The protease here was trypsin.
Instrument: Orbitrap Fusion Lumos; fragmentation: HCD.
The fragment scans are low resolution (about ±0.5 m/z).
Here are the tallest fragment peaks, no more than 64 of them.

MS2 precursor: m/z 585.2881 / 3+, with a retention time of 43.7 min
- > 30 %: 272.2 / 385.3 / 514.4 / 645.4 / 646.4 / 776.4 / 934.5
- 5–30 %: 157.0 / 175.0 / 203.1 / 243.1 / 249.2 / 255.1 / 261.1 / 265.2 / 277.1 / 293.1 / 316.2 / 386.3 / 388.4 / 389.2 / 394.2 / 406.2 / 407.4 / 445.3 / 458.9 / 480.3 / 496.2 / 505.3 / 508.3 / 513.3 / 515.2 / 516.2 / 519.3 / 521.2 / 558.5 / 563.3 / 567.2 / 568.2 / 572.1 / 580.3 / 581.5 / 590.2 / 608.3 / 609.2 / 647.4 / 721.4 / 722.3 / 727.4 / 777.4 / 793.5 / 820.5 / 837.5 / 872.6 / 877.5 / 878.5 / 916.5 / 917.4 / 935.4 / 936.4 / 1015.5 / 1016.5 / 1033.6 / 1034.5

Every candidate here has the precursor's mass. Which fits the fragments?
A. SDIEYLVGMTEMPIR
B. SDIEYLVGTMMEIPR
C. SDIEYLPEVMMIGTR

Answer B: SDIEYLVGTMMEIPR.

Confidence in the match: 99%
Fragment ions:
272.2	y2
385.3	y3
514.4	y4
645.4	y5
776.4	y6
934.5	y8
1033.6	y9
203.1	b2
316.2	b3
445.3	b4
608.3	b5
721.4	b6
820.5	b7
255.1	y2-NH3
916.5	y8-H2O
458.9	y8-H2O++
1015.5	y9-H2O
508.3	y9-H2O++
590.2	b5-H2O
580.3	a5
175.0	y1 or a2
877.5	y7 or b8
386.3	y3 isotope
515.2	y4 isotope
609.2	b5 isotope
646.4	y5 isotope
722.3	b6 isotope
777.4	y6 isotope
917.4	y8-H2O isotope
935.4	y8 isotope
1016.5	y9-H2O isotope
1034.5	y9 isotope